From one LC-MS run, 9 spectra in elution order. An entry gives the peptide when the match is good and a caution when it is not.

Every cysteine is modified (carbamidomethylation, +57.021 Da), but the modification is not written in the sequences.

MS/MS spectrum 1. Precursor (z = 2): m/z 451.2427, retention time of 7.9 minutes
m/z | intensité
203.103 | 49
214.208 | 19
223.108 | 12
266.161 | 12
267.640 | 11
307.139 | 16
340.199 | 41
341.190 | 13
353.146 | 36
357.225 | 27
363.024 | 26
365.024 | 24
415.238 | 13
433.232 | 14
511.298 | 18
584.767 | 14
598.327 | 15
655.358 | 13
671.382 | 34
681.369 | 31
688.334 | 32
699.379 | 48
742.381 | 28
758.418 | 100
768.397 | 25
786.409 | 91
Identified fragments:
a7: 758.418
b7: 786.409
y2: 203.103
b6: 699.379
b2-NH3: 340.199
a6: 671.382
b6-H2O: 681.369
b2: 357.225
b7-H2O: 768.397
b4: 511.298
b5: 598.327
b6-H2O++: 341.190
ID: K(lac)RPGSTSP
Assignment confidence: highly likely, 90%
Formula: C37H64N12O14 | Error: +4.8 ppm | Intensity explained: 65% | Protein: WD repeat-containing protein 74 (WDR74, Q6RFH5)

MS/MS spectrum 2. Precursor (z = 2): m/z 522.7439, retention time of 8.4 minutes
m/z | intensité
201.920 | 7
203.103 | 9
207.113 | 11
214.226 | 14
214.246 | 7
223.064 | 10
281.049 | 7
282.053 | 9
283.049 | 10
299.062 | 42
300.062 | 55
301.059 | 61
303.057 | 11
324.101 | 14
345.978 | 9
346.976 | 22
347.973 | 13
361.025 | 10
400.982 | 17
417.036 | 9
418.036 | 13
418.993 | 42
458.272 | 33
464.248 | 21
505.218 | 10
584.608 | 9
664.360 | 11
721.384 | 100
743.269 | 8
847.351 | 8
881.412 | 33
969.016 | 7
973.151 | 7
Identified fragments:
y6: 721.384
y7: 881.412
y4: 464.248
b2: 324.101
y5: 664.360
ID: YCGK(lac)TTSR
Assignment confidence: highly likely, 90%
Formula: C42H69N13O16S | Error: +2.5 ppm | Intensity explained: 28% | Protein: Protein AATF (AATF, Q9NY61)

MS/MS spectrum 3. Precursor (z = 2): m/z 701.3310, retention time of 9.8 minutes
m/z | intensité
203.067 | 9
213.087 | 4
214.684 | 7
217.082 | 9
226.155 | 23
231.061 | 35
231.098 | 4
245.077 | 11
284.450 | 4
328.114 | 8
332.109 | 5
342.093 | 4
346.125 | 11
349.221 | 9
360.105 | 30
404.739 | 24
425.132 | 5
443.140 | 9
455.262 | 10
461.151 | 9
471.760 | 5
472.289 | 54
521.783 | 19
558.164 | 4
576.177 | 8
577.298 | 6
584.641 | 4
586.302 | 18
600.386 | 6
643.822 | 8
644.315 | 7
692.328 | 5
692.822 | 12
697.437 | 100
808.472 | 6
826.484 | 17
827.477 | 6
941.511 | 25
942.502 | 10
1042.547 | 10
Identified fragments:
y5: 697.437
y3: 472.289
b2: 231.061
b3: 360.105
y7: 941.511
y6-H2O++: 404.739
int PK: 226.155
y8++: 521.783
y9++: 586.302
y6: 826.484
prec-NH3++: 692.822
int DET: 346.125
int DE: 245.077
y8: 1042.547
y3-NH3: 455.262
a2: 203.067
b4: 461.151
y5++: 349.221
int TD: 217.082
b4-H2O: 443.140
int DET-H2O: 328.114
b5: 576.177
y10++: 643.822
y9-H2O++: 577.298
y4: 600.386
y6-H2O: 808.472
prec-H2O++: 692.328
a3: 332.109
b3-H2O: 342.093
b5-H2O: 558.164
int ET: 231.098
int ET-H2O: 213.087
ID: DDETDEPKPK(lac)R
Assignment confidence: highly likely, 90%
Formula: C57H92N16O25 | Error: +3.9 ppm | Intensity explained: 92% | Protein: Cell division cycle and apoptosis regulator protein 1 (CCAR1, Q8IX12)

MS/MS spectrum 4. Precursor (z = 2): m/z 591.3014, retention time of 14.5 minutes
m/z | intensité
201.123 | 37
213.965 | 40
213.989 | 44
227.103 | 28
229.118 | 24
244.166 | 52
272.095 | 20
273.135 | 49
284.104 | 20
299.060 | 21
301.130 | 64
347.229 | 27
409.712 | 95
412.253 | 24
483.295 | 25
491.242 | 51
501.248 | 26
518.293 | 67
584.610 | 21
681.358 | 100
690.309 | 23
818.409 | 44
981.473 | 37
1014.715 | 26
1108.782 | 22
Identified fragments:
y5: 681.358
y6++: 409.712
y4: 518.293
int YH: 301.130
y7++: 491.242
int YH-CO: 273.135
y6: 818.409
y7: 981.473
b2: 201.123
y2: 347.229
b4: 501.248
ID: SIYHYGNK(lac)K
Assignment confidence: more likely than not, 80%
Competing matches: SIYHYGNKK(lac), less likely, 5%
Protein: Lariat debranching enzyme (DBR1, Q9UK59)

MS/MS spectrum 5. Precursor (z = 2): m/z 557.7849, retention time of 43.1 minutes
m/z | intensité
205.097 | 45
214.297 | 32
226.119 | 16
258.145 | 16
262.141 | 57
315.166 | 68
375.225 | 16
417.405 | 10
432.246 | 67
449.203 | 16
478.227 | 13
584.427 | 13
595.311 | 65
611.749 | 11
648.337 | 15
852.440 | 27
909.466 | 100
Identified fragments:
y8: 909.466
int GGK(lac): 315.166
y4: 432.246
y5: 595.311
y2: 262.141
b2: 205.097
b8: 852.440
y3: 375.225
int GK(lac): 258.145
int YGID: 449.203
ID: GFGGK(lac)YGIDK via the M+1 peak
Assignment confidence: highly likely, 90%
Formula: C51H76N12O16 | Intensity explained: 81% | Protein: Src substrate cortactin (CTTN, Q14247)

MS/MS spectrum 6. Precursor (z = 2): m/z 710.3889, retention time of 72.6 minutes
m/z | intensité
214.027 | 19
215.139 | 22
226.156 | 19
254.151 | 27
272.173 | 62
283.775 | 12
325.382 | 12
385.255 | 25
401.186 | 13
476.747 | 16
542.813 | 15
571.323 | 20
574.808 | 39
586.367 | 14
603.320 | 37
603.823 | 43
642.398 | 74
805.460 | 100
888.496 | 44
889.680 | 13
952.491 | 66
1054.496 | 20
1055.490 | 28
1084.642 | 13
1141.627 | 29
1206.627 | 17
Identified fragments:
y6: 805.460
y5: 642.398
y7: 952.491
y2: 272.173
y7-CH4SO: 888.496
y10++ 13C: 603.823
b10++: 574.808
y10++: 603.320
b3-H2O: 254.151
y3: 385.255
b2: 215.139
y10-CH4SO++: 571.323
y7++: 476.747
int GPVM(ox): 401.186
ID: TLGPVM(ox)YGK(lac)LPR
Assignment confidence: highly likely, 90%
Formula: C64H106N16O18S | Error: +2.9 ppm | Intensity explained: 74% | Protein: Uncharacterized protein C15orf39 (C15orf39, Q6ZRI6)

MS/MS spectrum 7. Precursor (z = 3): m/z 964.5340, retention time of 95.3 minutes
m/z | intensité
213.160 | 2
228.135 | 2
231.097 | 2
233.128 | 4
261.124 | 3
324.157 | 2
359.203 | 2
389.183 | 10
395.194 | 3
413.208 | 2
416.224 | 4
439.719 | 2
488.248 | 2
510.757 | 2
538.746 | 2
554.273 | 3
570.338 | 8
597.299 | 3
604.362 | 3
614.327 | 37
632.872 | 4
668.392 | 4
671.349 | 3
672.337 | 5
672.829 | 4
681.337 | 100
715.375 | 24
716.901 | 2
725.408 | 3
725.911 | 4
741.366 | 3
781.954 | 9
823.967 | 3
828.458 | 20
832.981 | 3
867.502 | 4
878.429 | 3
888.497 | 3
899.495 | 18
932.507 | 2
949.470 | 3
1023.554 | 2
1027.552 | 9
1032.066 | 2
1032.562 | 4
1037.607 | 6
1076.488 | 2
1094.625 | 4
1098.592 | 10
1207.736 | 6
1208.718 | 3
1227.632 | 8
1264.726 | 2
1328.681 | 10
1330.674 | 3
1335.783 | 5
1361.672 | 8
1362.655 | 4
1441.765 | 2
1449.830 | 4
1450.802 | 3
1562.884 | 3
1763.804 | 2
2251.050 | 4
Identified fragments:
y6: 614.327
y7: 715.375
y8: 828.458
y9: 899.495
y11: 1098.592
y13: 1328.681
y10: 1027.552
b15++: 781.954
y12: 1227.632
b5: 570.338
b9: 1037.607
b13: 1335.783
b14: 1449.830
b20++ 13C: 1032.562
b12++: 632.872
b7: 867.502
b14++ 13C: 725.911
y4: 416.224
b13++: 668.392
b10: 1094.625
b16-NH3++: 823.967
b15: 1562.884
b11++: 604.362
b14++: 725.408
b17-NH3++: 888.497
y6-NH3: 597.299
b12: 1264.726
int NL: 228.135
b14-NH3++: 716.901
y14: 1441.765
b20++: 1032.066
y3: 359.203
b20-NH3++: 1023.554
int TE: 231.097
b18++: 932.507
ID: VNSLRPK(lac)GLGLGANLTEAQALTPTGPSR via the M+1 peak
Assignment confidence: highly likely, 90%
Formula: C124H212N38O41 | Intensity explained: 54% | Protein: G-patch domain and KOW motifs-containing protein (GPKOW, Q92917)

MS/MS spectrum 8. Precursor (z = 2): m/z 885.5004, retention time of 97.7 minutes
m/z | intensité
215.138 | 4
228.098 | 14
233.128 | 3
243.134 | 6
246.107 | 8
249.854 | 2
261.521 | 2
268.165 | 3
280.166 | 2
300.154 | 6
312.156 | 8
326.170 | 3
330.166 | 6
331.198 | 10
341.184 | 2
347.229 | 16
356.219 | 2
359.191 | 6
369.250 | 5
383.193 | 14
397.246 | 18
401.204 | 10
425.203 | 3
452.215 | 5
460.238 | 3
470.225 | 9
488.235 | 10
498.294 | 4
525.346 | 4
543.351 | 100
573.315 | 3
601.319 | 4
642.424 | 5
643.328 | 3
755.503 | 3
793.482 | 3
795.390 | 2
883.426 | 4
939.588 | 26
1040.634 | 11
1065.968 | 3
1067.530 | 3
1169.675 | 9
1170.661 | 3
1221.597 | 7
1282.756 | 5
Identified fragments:
y4: 543.351
y8: 939.588
int PVK(lac): 397.246
y2: 347.229
b3-H2O: 228.098
y9: 1040.634
int TGLE: 401.204
a4: 331.198
b5: 488.235
y10: 1169.675
b5-H2O: 470.225
b3: 246.107
b4: 359.191
int LE: 243.134
int GLE: 300.154
y11: 1282.756
y5: 642.424
b6: 601.319
int LE-CO: 215.138
a5: 460.238
y6: 755.503
int LEL: 356.219
b4-H2O: 341.184
ID: STGLELETPSLVPVK(lac)K
Assignment confidence: highly likely, 85%
Competing matches: STGLELETPSLVPVKK(lac), less likely, 5%
Formula: C79H136N18O27 | Error: +2.3 ppm | Intensity explained: 76% | Protein: Serine/threonine-protein phosphatase 1 regulatory subunit 10 (PPP1R10, Q96QC0)

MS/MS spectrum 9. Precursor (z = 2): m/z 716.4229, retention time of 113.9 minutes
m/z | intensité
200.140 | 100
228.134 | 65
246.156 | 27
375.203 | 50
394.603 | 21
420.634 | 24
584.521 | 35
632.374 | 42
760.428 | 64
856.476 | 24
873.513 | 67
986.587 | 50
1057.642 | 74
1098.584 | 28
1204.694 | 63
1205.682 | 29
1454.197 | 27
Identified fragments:
a2: 200.140
y9: 1057.642
y7: 873.513
b2: 228.134
y6: 760.428
y10: 1204.694
y8: 986.587
b3: 375.203
y5: 632.374
y2: 246.156
y7-NH3: 856.476
ID: NIFAILQSVK(lac)AR
Assignment confidence: more likely than not, 70%

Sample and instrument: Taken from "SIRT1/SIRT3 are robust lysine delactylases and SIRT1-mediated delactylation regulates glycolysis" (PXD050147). Derived from Homo sapiens. Proteolysis was carried out with trypsin. Precursors were fragmented using HCD; instrument: Q Exactive HF.